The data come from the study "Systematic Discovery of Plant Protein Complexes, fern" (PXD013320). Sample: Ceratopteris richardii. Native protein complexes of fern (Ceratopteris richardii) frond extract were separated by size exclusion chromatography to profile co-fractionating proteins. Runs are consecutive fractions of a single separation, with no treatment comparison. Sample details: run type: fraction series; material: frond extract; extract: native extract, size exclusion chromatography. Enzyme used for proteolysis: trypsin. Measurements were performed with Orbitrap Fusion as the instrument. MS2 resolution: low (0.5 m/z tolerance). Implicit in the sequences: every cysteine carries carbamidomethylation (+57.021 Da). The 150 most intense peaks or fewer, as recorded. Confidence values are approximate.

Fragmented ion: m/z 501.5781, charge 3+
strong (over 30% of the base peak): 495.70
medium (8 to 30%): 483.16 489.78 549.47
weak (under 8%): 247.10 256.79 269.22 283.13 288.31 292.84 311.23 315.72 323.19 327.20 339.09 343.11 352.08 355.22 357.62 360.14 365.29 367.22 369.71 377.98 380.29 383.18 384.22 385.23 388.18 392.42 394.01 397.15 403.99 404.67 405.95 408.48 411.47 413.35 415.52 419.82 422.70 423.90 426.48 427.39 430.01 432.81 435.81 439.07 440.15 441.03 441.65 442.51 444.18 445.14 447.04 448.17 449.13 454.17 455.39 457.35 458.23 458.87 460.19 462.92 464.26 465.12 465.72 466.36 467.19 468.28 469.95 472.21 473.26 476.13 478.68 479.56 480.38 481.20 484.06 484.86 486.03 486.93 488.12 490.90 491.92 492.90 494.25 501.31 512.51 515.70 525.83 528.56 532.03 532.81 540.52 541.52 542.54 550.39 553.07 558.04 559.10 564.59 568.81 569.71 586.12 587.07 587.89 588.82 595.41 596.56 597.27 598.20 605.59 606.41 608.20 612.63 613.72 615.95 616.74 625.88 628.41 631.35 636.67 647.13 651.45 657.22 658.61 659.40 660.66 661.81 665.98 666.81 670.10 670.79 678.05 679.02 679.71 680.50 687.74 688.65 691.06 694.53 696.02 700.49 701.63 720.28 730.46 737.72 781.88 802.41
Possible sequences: {"YEDIFDNLKAM(ox)K": "98%"}
Molecular formula: C67H103N15O22S
Calculated monoisotopic mass: 1501.7123 Da
Organism: Ceratopteris richardii
Observed mass: 1501.712 Da
Order not fixed by the main ion series: Y1-I4, F5-N7, L8-M11
Peak annotations: 483.16 (y8-H2O++ or y8-NH3++) | 491.92 (y8++) | 495.70 (prec-H2O+++) | 606.41 (y5+) | 679.02 (b11++)